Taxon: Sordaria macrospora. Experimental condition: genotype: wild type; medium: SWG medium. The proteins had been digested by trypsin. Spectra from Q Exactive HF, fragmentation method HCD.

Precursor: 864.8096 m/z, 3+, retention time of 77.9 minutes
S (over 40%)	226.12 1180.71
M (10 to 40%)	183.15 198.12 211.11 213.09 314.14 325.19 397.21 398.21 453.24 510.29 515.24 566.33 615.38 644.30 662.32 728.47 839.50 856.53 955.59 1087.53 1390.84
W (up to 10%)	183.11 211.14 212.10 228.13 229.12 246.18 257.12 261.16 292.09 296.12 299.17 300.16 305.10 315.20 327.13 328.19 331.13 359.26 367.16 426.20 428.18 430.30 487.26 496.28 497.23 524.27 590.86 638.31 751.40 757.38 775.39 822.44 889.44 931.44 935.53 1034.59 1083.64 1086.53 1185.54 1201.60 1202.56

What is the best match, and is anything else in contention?
GSADALFINPDTPIPQVQLGQALVK - near certain

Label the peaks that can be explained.
PI-CO internal 183.15
PQ-CO internal 198.12
PI internal 211.14
NP internal 212.10
PD internal 213.09
PQ internal 226.12
IN internal 228.13
y2 246.18
GQA internal 257.12
LF internal 261.16
PDT-H2O internal 296.12
QLG internal 299.17
DAL internal 300.16
PDT internal 314.14
INP internal 325.19
NPD internal 327.13
b4 331.13
y3 359.26
NPDT internal 428.18
y4 430.30
PQVQ internal 453.24
b6-H2O 497.23
b6 515.24
PDTPI internal 524.27
PQVQL internal 566.33
y11^2 590.86
y6 615.38
b7-H2O 644.30
b7 662.32
y7 728.47
b8-H2O 757.38
b8 775.39
y8-NH3 839.50
y8 856.53
b9 889.44
y9 955.59
y10 1083.64
y11 1180.71
b12-NH3 1185.54
b12 1202.56
y13 1390.84